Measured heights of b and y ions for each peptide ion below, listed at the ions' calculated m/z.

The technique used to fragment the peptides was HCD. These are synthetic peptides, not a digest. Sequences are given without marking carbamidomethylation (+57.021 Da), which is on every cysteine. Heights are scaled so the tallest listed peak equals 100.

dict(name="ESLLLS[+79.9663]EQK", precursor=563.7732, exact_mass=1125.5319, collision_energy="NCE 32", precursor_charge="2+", peakList=[
    (147.113,59,"y1"),
    (217.082,81,"b2"),
    (275.171,51,"y2"),
    (330.166,52,"b3"),
    (399.194,22,"y6(2+)"),
    (404.214,18,"y3"),
    (443.250,7,"b4"),
    (571.212,100,"y4"),
    (684.296,35,"y5"),
    (797.380,83,"y6"),
    (910.465,27,"y7")
])

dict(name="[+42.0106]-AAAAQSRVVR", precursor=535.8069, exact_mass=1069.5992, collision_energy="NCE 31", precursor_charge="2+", peakList=[
    (175.119,100,"y1"),
    (185.092,69,"b2"),
    (256.129,69,"b3"),
    (274.187,9,"y2"),
    (308.698,3,"y5(2+)"),
    (327.166,25,"b4"),
    (372.727,4,"y6(2+)"),
    (373.256,11,"y3"),
    (408.246,6,"y7(2+)"),
    (443.764,13,"y8(2+)"),
    (479.283,15,"y9(2+)"),
    (542.257,2,"b6"),
    (616.389,5,"y5"),
    (698.358,10,"b7"),
    (744.448,5,"y6"),
    (797.426,16,"b8"),
    (815.485,8,"y7"),
    (896.495,55,"b9")
])

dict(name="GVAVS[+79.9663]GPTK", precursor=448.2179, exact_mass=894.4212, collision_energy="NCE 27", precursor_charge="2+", peakList=[
    (147.113,7,"y1"),
    (157.097,82,"b2"),
    (228.134,29,"b3"),
    (327.203,2,"b4"),
    (334.654,5,"y6(2+)"),
    (345.213,4,"y3"),
    (370.173,26,"y7(2+)"),
    (402.235,22,"y4"),
    (419.707,3,"y8(2+)"),
    (569.233,47,"y5"),
    (668.302,11,"y6"),
    (739.339,100,"y7")
])

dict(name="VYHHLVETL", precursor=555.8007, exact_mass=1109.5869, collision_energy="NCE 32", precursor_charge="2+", peakList=[
    (132.102,57,"y1"),
    (233.150,82,"y2"),
    (263.139,6,"b2"),
    (269.132,2,"b4(2+)"),
    (325.674,19,"b5(2+)"),
    (362.192,4,"y3"),
    (375.208,27,"b6(2+)"),
    (400.198,40,"b3"),
    (439.730,45,"b7(2+)"),
    (490.253,19,"b8(2+)"),
    (506.267,2,"y8(2+)"),
    (537.257,57,"b4"),
    (650.341,100,"b5"),
    (711.404,5,"y6"),
    (749.409,55,"b6"),
    (848.462,11,"y7"),
    (878.452,44,"b7"),
    (979.500,6,"b8"),
    (1011.526,3,"y8")
])

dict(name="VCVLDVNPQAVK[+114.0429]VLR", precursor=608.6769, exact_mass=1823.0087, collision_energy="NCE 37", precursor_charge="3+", peakList=[
    (175.119,16,"y1"),
    (260.106,73,"b2"),
    (288.203,8,"y2"),
    (359.175,21,"b3"),
    (364.742,3,"y5(2+)"),
    (387.271,11,"y3"),
    (464.290,3,"y7(2+)"),
    (472.259,3,"b4"),
    (512.817,44,"y8(2+)"),
    (569.838,2,"y9(2+)"),
    (587.286,14,"b5"),
    (629.409,25,"y4"),
    (686.354,4,"b6"),
    (728.478,39,"y5"),
    (799.515,79,"y6"),
    (800.397,2,"b7"),
    (927.573,28,"y7"),
    (1024.626,100,"y8"),
    (1138.669,27,"y9"),
    (1237.738,5,"y10"),
    (1352.765,8,"y11"),
    (1465.849,3,"y12")
])

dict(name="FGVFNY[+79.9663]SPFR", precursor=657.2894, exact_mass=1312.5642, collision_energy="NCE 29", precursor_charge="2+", peakList=[
    (175.119,5,"y1"),
    (205.097,30,"b2"),
    (304.166,28,"b3"),
    (419.240,13,"y3"),
    (432.176,2,"y6(2+)"),
    (451.234,2,"b4"),
    (505.710,31,"y7(2+)"),
    (506.272,26,"y4"),
    (555.244,5,"y8(2+)"),
    (749.302,31,"y5"),
    (808.307,2,"b6"),
    (863.345,67,"y6"),
    (992.391,2,"b8"),
    (1010.413,100,"y7"),
    (1109.482,7,"y8"),
    (1166.503,12,"y9")
])

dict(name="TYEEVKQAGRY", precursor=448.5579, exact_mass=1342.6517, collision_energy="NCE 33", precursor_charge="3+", peakList=[
    (182.081,18,"y1"),
    (265.118,36,"b2"),
    (338.182,2,"y2"),
    (361.701,25,"y6(2+)"),
    (394.161,5,"b3"),
    (395.204,37,"y3"),
    (411.235,16,"y7(2+)"),
    (466.241,64,"y4"),
    (475.756,11,"y8(2+)"),
    (540.278,54,"y9(2+)"),
    (594.299,100,"y5"),
    (621.809,26,"y10(2+)"),
    (722.394,56,"y6"),
    (821.463,24,"y7"),
    (950.505,11,"y8"),
    (1079.548,2,"y9")
])

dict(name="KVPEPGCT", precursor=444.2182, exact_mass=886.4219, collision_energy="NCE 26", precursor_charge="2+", peakList=[
    (120.066,51,"y1"),
    (228.171,33,"b2"),
    (276.163,4,"b5(2+)"),
    (280.096,17,"y2"),
    (304.674,5,"b6(2+)"),
    (325.223,5,"b3"),
    (337.118,3,"y3"),
    (384.689,5,"b7(2+)"),
    (434.170,100,"y4"),
    (454.266,44,"b4"),
    (563.213,3,"y5"),
    (608.340,24,"b6"),
    (660.266,31,"y6"),
    (768.371,27,"b7")
])